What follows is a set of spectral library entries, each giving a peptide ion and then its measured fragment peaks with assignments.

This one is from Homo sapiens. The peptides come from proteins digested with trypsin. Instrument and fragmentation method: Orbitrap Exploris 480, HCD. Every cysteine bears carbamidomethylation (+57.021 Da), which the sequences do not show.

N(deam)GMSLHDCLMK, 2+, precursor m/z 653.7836
147.113, 999 [y_1]; 136.076, 818;
804.358, 779; 226.358, 672;
1004.475, 639; 803.355, 562 [y_6];
1030.417, 444; 577.730, 422;
278.154, 407 [y_2]; 299.139, 384;
524.241, 319; 596.772, 305;
667.299, 292; 367.202, 281;
502.741, 280; 917.350, 278;
666.295, 269 [y_5]; 1003.466, 243 [y_8];
645.768, 237; 551.272, 204 [y_4];
586.744, 191; 1161.457, 189;
220.077, 182; 373.118, 178 [b_4-H2O];
645.275, 174 [prec-NH3^2+]; 173.056, 171 [b_2];
1029.414, 169 [b_9]; 933.453, 169;
568.261, 164; 402.682, 164;
327.132, 158; 456.175, 154;
916.352, 150; 395.198, 149;
192.090, 144; 555.734, 142;
568.726, 133; 391.129, 131 [b_4];
646.256, 130; 488.224, 126;
526.206, 122 [int(LHDC)]; 939.411, 122;
918.342, 121; 641.275, 121 [b_6];
756.296, 120 [b_7]; 1270.567, 114;
889.435, 112; 592.738, 111;
402.184, 110 [y_6^2+]; 580.764, 107;
584.222, 106; 1002.424, 105;
145.061, 100 [a_2]; 147.044, 99;
258.143, 99; 850.478, 99;
323.686, 96; 636.343, 96;
569.217, 95; 501.714, 94;
583.729, 94; 658.247, 94;
502.239, 93 [y_8^2+]; 293.115, 92
Match confidence: 98%

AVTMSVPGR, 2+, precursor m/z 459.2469
263.140, 999; 515.295, 541 [y_5];
747.383, 517 [y_7]; 143.118, 497 [a_2];
120.081, 274; 171.113, 242 [b_2];
147.113, 242; 226.375, 220;
136.076, 215; 205.100, 214;
201.124, 211; 646.334, 210 [y_6];
329.194, 209 [y_3]; 129.102, 202;
577.318, 176; 285.157, 172;
228.135, 160; 110.071, 145;
133.086, 143; 175.119, 122 [y_1];
130.086, 109; 157.097, 107;
599.295, 102; 101.071, 102;
272.161, 99 [b_3]; 712.380, 98;
197.129, 96; 159.092, 96;
130.066, 94; 428.263, 94 [y_4];
689.404, 93; 177.100, 89;
257.126, 83; 199.181, 78;
157.133, 75; 254.150, 74 [b_3-H2O];
754.388, 69; 231.114, 67;
398.243, 67; 312.167, 66 [y_3-NH3];
186.088, 66; 226.343, 66;
299.174, 64; 104.053, 64 [immonium M];
166.087, 63; 233.097, 61;
229.117, 58; 691.367, 58;
436.229, 58; 124.087, 52;
251.150, 49; 643.290, 49;
102.055, 49; 370.244, 48;
129.066, 48; 232.138, 46 [y_2];
170.060, 45; 117.102, 45;
543.327, 45; 526.300, 44;
169.133, 43; 242.152, 42;
173.128, 42; 356.192, 42
Match confidence: 99%